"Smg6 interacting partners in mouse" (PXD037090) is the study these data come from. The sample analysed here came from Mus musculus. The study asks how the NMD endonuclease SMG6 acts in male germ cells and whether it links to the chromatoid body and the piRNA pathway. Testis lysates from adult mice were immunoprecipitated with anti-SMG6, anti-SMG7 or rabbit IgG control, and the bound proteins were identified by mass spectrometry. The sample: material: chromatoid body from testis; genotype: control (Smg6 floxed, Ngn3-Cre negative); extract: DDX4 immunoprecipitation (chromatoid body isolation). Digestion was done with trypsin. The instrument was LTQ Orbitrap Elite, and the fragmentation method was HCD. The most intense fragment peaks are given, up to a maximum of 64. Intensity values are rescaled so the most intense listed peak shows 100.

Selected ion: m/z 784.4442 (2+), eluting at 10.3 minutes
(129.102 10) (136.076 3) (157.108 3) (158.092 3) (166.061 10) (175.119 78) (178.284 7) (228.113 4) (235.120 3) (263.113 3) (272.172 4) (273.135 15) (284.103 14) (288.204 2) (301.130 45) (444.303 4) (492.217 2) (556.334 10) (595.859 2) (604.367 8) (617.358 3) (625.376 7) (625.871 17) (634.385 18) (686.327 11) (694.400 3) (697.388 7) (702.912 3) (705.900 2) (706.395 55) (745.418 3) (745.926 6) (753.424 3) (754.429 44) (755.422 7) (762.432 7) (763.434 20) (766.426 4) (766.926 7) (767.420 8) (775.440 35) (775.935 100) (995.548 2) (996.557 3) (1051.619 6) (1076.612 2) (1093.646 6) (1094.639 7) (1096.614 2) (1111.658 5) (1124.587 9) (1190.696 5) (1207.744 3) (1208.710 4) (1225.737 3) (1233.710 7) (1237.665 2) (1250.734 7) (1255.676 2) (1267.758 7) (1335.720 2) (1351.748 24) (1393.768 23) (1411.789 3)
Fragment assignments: 775.94 precursor-NH3++ | 175.12 y(1) | 301.13 b(2) | 775.44 precursor-H2O++ | 1393.77 b(12) | 634.39 y(11)++ | 625.87 y(11)-NH3++ | 273.14 a(2) | 1124.59 b(10) | 1267.76 y(11) | 697.39 b(12)++ | 1250.73 y(11)-NH3 | 625.38 y(11)-H2O++ | 444.30 y(3) | 702.91 y(12)++ | 157.11 y(1)-H2O | 694.40 y(12)-NH3++ | 158.09 y(1)-NH3 | 235.12 int(HP) | 136.08 immonium Y | 996.56 b(9) M+1 | 1237.67 b(11) | 995.55 b(9)
Possible sequences:
1. YHPGTVALREIRR [0.99]
Formula: C69H114N24O18
Monoisotopic mass: 1566.8743 Da
Precursor mass error: -0.3 ppm
Share of listed intensity explained: 54%
Protein match: Histone H3 (H3f4, A0A8I4SYN6)
Taxon: Mus musculus
Measured neutral mass: 1566.874 Da